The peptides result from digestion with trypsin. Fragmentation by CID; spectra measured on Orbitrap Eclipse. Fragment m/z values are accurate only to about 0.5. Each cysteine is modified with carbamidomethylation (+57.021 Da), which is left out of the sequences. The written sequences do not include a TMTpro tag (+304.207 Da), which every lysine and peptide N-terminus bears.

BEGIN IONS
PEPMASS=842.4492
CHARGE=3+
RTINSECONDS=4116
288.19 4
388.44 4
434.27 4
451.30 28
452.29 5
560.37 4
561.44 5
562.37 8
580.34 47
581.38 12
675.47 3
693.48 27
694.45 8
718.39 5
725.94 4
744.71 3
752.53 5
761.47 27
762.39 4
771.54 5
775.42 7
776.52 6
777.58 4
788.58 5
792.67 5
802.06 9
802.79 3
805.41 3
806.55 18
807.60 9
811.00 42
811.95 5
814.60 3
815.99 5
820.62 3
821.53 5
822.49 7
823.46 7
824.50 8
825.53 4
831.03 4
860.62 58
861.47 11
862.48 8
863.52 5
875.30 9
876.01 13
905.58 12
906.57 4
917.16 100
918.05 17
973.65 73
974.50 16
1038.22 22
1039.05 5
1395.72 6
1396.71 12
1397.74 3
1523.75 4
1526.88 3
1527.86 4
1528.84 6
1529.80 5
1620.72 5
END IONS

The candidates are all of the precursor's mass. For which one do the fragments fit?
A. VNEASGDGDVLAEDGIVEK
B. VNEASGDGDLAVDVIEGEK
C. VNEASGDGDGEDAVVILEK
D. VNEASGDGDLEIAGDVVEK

VNEASGDGDGEDAVVILEK, candidate C.

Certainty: firm
Peak assignments: y1-NH3 at 434.27, y1 at 451.30, y1 13C at 452.29, y2-H2O at 562.37, y2 at 580.34, y2 13C at 581.38, y3-H2O at 675.47, y3 at 693.48, y3 13C at 694.45, b4 at 718.39, b12(2+) at 725.94, b13-H2O(2+) at 752.53, b13(2+) at 761.47, y12(2+) at 775.42, b14-H2O(2+) at 802.06, b5 at 805.41, y4 at 806.55, y4 13C at 807.60, b14(2+) at 811.00, b15(2+) at 860.62, b6 at 862.48, b6 13C at 863.52, y5 at 905.58, y5 13C at 906.57, b16(2+) at 917.16, b17(2+) at 973.65, b18(2+) at 1038.22, b14 at 1620.72